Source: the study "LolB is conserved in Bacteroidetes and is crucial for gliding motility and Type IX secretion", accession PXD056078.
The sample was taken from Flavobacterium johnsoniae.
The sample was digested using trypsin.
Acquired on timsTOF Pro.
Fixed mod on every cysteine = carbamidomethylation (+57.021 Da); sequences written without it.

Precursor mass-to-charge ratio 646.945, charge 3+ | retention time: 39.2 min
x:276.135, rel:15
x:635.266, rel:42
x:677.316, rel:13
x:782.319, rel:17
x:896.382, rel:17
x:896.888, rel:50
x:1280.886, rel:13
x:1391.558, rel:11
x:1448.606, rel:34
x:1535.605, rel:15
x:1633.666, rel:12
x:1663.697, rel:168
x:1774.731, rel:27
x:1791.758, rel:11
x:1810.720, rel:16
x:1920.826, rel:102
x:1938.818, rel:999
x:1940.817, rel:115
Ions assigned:
y16	1663.697
y17	1791.758
y17++	896.382
b2	276.135
b13	1391.558
p	1938.818
Sequences that fit:
  FQTDYLAAAGADESWGAK, carrying a calcium ion in place of two protons (+37.947 Da) at an undetermined site [tentative, 40%]
  other [tentative, 60%]